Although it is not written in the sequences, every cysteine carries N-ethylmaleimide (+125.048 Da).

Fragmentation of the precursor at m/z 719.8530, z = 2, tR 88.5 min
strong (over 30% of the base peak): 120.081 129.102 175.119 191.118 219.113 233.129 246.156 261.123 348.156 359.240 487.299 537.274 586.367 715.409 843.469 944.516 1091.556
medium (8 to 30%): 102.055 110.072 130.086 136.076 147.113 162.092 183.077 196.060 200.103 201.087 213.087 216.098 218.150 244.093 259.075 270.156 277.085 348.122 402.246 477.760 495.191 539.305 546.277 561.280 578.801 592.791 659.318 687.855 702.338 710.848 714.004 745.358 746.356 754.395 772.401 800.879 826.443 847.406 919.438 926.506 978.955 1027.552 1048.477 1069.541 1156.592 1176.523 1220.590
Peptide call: FAEM[Oxidation]TQEVQIAR [firm, 99%]
Modifications: oxidation on M4 | Formula: C61H99N17O21S | Theoretical neutral mass: 1437.6922 Da | Intensity explained: 66% | Protein: Kinesin-like protein (pav, Q8SXT9) | Residues: 445-456 | Organism: Drosophila melanogaster | Precursor neutral mass: 1437.691 Da | Residues whose order the peaks leave open: F1-A2
Matched peaks: 102.055 (imm E); 120.081 (imm F); 175.119 (y1); 183.077 (internal AE-H2O); 191.118 (a2); 201.087 (internal AE); 219.113 (b2); 246.156 (y2); 259.075 (internal EM[Oxidation]-H2O); 277.085 (internal EM[Oxidation]); 348.122 (internal AEM[Oxidation]); 348.156 (b3); 359.240 (y3); 487.299 (y4); 495.191 (b4); 537.274 (y9-H2O^2); 546.277 (y9^2); 586.367 (y5); 687.855 (p-CH4SO^2); 710.848 (p-H2O^2); 715.409 (y6); 826.443 (y7-NH3); 843.469 (y7); 926.506 (y8-H2O); 944.516 (y8); 1027.552 (y9-CH4SO); 1091.556 (y9); 1156.592 (y10-CH4SO); 1176.523 (b10-NH3); 1220.590 (y10)

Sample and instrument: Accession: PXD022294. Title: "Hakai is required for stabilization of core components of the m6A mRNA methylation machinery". Source organism: Drosophila melanogaster. Sample details: strain: S2R+; material: cells; genotype: control knockdown (lacZ dsRNA). Protease: trypsin. Instrument: Q Exactive Plus (fragmentation by HCD).